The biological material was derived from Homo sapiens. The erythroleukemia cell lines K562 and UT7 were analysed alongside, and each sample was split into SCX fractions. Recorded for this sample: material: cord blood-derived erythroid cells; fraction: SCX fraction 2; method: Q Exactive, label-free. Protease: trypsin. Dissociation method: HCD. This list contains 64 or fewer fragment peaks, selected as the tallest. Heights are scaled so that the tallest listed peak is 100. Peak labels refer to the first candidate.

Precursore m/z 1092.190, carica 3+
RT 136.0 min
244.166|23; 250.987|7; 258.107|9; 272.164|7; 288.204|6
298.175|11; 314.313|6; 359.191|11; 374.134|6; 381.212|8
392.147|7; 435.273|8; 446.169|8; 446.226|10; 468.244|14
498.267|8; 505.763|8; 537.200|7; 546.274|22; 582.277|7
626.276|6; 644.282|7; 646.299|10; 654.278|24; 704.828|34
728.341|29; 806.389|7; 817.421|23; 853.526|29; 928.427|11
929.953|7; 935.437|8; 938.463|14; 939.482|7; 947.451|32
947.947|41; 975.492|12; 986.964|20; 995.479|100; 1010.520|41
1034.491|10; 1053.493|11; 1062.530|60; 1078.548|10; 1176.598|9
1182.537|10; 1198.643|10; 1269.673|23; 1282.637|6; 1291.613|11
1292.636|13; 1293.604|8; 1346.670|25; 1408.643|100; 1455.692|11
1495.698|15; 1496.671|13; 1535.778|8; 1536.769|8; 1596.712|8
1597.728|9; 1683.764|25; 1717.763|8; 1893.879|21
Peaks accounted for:
288.204: y2
435.273: y3
938.463: y7
1053.493: y8
1182.537: y9
1408.643: y11
704.828: y11++
1495.698: y12
1596.712: y13
1683.764: y14
1893.879: y16
947.451: y16++
392.147: b3
654.278: b5
374.134: b3-H2O
537.200: b4-H2O
272.164: int TAV
298.175: int PIS
947.947: y16++ 13C
1597.728: y13 13C
Possible identities: {"EFDYVINDLTAVPISTSPEEDSTWEFLR picked at isotope +1": 0.85}
PTMs: none
Chemical formula: C148H217N33O51
Monoisotopic mass: 3272.5401 Da
Precursor neutral mass: 3273.548 Da (M+1 peak)
Stretches of unproven order: E1-D3, Y4-V5, I6-V12, P13-I14, P18-E19, S22-E25, L27-R28